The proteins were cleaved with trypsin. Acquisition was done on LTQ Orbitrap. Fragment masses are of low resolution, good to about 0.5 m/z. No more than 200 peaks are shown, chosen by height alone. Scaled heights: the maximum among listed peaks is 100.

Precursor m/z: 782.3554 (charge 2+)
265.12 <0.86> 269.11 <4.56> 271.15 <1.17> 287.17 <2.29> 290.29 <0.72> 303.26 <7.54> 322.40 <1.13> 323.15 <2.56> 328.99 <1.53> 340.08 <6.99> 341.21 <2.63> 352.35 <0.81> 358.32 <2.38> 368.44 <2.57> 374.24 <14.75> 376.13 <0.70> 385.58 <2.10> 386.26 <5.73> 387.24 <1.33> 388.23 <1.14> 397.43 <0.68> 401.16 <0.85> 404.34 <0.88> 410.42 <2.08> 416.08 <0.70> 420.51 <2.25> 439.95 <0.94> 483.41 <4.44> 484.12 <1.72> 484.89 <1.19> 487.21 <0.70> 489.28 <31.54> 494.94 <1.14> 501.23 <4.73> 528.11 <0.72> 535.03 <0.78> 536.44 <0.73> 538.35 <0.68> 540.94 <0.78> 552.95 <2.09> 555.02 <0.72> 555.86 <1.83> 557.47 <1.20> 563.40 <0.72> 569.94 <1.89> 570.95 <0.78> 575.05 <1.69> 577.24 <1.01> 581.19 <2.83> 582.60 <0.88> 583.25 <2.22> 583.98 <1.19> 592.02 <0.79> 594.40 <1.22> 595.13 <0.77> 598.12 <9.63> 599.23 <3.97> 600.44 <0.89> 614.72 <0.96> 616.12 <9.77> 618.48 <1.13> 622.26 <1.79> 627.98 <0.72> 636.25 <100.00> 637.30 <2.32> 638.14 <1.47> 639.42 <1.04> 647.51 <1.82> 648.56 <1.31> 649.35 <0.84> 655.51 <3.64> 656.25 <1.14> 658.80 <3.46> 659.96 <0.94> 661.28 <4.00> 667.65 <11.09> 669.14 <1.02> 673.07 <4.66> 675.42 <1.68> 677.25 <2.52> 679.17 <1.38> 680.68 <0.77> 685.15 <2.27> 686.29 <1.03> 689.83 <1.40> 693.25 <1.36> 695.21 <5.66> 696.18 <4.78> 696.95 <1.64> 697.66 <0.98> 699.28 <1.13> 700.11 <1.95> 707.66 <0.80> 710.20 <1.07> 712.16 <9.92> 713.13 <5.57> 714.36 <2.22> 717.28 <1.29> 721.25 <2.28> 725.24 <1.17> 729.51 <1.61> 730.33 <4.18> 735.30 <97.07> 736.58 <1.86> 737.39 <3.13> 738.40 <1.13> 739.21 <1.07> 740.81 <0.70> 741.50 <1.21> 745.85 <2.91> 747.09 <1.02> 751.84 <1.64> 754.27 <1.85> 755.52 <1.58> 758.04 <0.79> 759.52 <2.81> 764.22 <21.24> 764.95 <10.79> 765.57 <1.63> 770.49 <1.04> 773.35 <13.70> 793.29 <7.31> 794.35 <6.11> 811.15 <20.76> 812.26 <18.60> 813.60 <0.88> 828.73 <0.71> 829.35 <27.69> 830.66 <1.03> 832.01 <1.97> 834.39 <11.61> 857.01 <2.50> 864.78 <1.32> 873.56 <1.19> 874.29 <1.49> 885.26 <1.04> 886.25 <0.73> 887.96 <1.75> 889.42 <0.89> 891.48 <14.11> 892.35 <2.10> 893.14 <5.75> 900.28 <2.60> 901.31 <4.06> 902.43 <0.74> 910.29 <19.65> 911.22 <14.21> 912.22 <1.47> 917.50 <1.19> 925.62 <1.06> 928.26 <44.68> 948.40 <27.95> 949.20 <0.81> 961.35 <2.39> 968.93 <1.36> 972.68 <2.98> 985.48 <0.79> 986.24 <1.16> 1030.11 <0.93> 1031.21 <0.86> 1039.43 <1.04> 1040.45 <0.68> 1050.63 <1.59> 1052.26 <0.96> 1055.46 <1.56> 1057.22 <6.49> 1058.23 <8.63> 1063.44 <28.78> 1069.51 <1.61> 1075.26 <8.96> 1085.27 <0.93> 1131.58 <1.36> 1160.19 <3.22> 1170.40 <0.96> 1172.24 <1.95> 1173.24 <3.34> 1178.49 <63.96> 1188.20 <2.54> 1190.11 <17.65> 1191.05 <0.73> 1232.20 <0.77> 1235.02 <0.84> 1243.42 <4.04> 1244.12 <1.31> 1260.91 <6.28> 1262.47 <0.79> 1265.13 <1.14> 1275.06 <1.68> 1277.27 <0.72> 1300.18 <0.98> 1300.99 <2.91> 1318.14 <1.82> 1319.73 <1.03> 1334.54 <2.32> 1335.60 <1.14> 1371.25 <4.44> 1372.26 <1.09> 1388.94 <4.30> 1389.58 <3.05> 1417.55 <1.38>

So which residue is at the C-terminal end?
Arginine, written R.

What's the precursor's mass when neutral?
It is 1562.696 Da, since (m/z − 1.00728) × 2 gives that value.

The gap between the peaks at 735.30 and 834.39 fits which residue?
The distance between the peaks is 99.09, which fits the residue mass of valine (V), 99.07.

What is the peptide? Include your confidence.
* DNGVDDGGVVFDAGAR | 0.99

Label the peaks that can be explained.
303.26 is y3, 374.24 is y4, 489.28 is y5, 636.25 is y6, 735.30 is y7, 834.39 is y8, 891.48 is y9, 948.40 is y10, 1063.44 is y11, 1178.49 is y12, 1334.54 is y14, 667.65 is y14^2+, 287.17 is b3, 386.26 is b4, 501.23 is b5, 616.12 is b6, 673.07 is b7, 730.33 is b8, 829.35 is b9, 928.26 is b10, 1075.26 is b11, 1389.58 is b15, 269.11 is b3-H2O, 598.12 is b6-H2O, 712.16 is b8-H2O, 811.15 is b9-H2O, 910.29 is b10-H2O, 1058.23 is b11-NH3, 1243.42 is b13-H2O, 773.35 is precursor-H2O^2+, 387.24 is b4 isotope, 637.30 is y6 isotope, 892.35 is y9 isotope, 911.22 is b10-H2O isotope, 1335.60 is y14 isotope

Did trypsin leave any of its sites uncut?
It has none.

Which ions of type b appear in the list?
b3, b4, b5, b6, b7, b8, b9, b10, b11 and b15.